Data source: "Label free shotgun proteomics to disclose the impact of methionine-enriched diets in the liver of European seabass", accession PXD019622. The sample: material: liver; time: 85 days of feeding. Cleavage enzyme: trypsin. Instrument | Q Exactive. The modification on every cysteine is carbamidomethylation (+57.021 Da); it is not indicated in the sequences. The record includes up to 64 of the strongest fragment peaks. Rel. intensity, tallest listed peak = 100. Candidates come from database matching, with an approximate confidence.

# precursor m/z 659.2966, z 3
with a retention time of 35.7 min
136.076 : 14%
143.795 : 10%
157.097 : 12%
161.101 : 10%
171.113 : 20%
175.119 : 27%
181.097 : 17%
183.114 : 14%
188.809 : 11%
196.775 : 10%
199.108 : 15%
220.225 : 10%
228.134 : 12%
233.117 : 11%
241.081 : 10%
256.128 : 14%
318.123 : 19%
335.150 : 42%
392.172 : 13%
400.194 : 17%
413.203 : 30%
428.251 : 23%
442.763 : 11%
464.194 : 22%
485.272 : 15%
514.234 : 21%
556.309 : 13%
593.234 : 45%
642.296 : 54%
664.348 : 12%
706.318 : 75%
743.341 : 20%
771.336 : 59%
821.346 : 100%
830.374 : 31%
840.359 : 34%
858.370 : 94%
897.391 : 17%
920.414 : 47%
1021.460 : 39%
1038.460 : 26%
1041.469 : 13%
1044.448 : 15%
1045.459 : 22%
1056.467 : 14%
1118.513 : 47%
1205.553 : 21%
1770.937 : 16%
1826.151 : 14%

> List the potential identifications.
RNENQESPTVDLEECR 0.99

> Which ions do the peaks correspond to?
821.346 y6, 858.370 b7, 706.318 y5, 771.336 b6, 642.296 b5, 920.414 y7, 1118.513 y9, 593.234 y4, 335.150 y2, 1021.460 y8, 840.359 b7-H2O, 830.374 a7, 413.203 int(PTVD), 175.119 y1, 1038.460 b9-H2O, 464.194 y3, 1205.553 y10, 514.234 b4, 171.113 int(PT-CO), 743.341 a6, 318.123 y2-NH3, 181.097 int(PT-H2O), 400.194 b3, 199.108 int(PT), 1056.467 b9

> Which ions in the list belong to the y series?
y1, y2, y3, y4, y5, y6, y7, y8, y9 and y10.

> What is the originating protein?
Ras-related protein Rab-20 (rab20, A0A8P4JZH3), residues 236 to 251.

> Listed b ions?
b3, b4, b5, b6, b7 and b9.

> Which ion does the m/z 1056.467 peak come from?
The ion observed at m/z 1056.467 is b9. It represents the first 9 residues (RNENQESPT), charge 1+.